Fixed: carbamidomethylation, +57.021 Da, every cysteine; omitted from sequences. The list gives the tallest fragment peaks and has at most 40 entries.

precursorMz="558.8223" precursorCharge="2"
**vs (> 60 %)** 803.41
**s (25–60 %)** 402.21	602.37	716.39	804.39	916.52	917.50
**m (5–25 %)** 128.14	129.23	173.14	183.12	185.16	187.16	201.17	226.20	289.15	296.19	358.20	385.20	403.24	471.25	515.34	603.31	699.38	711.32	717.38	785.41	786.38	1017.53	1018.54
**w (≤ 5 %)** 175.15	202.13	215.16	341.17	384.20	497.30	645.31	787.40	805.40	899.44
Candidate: VTLSNSIIGGR
Estimated confidence: 99%
Formula: C47H85N15O16
Theoretical neutral mass: 1115.6299 Da
Mass error: +0.2 ppm
Intensity explained: 84%
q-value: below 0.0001
From protein: Photosystem II CP43 reaction center protein (psbC, Q118V6)
Residues: 2-12
Species: Trichodesmium erythraeum
Order taken from the database: none
Fragment annotation:
803.41  y8
916.52  y9
804.39  y8 13C
716.39  y7
402.21  y4
917.50  y9 13C
602.37  y6
173.14  a2
201.17  b2
515.34  y5
289.15  y3
1017.53  y10
786.38  y8-NH3
717.38  y7 13C
183.12  b2-H2O
296.19  b3-H2O
785.41  y8-H2O
1018.54  y10 13C
603.31  y6 13C
403.24  y4 13C
699.38  y7-NH3
385.20  y4-NH3
899.44  y9-NH3
215.16  y2-NH3
787.40  y8-NH3 13C
175.15  y1

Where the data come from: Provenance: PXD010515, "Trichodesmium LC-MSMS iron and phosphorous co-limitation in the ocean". The sample material stems from Trichodesmium erythraeum IMS101. For digestion, trypsin was used. Instrument for these spectra: Orbitrap Fusion. MS2 resolution: low (0.5 m/z tolerance).